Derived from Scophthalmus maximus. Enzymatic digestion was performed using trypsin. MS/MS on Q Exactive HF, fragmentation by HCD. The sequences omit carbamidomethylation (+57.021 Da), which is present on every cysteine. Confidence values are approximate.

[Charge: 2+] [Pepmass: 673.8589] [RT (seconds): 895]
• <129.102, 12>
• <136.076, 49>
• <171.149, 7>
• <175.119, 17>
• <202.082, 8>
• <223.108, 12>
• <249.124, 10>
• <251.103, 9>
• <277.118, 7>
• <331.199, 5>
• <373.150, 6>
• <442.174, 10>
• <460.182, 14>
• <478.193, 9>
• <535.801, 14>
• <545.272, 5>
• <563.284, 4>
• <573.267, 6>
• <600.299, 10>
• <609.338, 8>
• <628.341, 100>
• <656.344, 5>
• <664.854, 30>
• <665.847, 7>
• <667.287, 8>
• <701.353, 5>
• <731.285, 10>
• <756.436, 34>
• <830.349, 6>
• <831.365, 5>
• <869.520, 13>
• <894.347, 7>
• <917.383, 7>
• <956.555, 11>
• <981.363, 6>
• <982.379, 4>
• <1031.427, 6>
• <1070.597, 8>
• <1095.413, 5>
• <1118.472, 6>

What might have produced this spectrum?
EFNSLKPGAVER
Est. probability: 0.99

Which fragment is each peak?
{"y(6)+": 628.34, "y(7)+": 756.44, "parent-H2O++": 664.85, "y(1)+": 175.12, "y(10)++": 535.80, "b(4)-H2O+": 460.18, "y(8)+": 869.52, "y(9)+": 956.56, "a(2)+": 249.12, "b(4)+": 478.19, "y(11)++": 609.34, "y(10)+": 1070.60, "int. NS": 202.08, "b(2)+": 277.12, "b(5)-H2O+": 573.27, "b(3)-H2O+": 373.15}

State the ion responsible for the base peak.
The ion at m/z 628.341 is y(6)+, corresponding to the last 6 residues (PGAVER), charge 1+.

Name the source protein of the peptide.
APOBEC1 complementation factor (SMAX5B_007225, A0A2U9CNR7), residues 251 to 262; it is shared, with other genes numbering 2.

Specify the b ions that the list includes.
b2 and b4.